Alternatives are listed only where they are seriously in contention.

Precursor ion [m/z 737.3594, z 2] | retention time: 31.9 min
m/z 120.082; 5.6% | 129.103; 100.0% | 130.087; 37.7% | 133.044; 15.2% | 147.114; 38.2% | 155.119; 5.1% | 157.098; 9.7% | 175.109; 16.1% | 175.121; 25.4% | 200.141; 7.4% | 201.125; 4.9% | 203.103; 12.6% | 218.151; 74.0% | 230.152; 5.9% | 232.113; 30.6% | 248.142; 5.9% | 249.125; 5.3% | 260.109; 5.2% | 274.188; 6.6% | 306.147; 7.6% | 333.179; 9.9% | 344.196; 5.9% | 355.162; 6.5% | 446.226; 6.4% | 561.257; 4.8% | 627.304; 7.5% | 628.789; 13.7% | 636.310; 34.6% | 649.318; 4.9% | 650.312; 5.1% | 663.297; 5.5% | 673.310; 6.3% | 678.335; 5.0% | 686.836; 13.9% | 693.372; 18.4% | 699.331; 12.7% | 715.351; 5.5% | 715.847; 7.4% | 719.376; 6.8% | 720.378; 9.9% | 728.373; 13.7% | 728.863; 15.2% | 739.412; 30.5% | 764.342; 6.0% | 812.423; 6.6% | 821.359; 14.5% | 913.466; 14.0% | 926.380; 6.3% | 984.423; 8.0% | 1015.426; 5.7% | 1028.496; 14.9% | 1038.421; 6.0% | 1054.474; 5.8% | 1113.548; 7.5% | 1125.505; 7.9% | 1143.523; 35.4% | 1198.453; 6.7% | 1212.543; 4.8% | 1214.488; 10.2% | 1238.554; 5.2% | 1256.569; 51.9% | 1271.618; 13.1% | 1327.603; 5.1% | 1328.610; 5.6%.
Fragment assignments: y1 +K (147.114), y2 +A (218.151), y3 +D[+21.9819] (355.162), y7 (699.331), y8 +I (812.423), y9 +T (913.466), y10 +D (1028.496), y11 +D (1143.523), y12 +K (1271.618), y12^2 (636.310), y13^2 +T (686.836), b2 +TT (203.103), b4 +KD (446.226), b5 +D (561.257), b12 (1256.569), b12^2 (628.789), b13 +A (1327.603), y1-18 (129.103), y1-17 (130.087), y2-18 (200.141), y2-17 (201.125), y11-18 (1125.505), y12-18^2 (627.304), b12-18 (1238.554), a2 (175.109), internal TK (230.152), b13 iso1 (1328.610)
Shortlist: {"TTKDDTISASVDAK with a sodium ion in place of a proton (+21.982 Da) (unlocalised)": "90%"}

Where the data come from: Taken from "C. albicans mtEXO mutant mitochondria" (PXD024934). Species of origin: Candida albicans. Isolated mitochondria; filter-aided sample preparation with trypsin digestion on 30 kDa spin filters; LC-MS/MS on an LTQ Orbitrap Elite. Conditions of this sample: material: isolated mitochondria; extract: FASP trypsin digest. Proteins were subjected to digestion with trypsin. Fragmentation was carried out by HCD, with LTQ Orbitrap Elite as the instrument.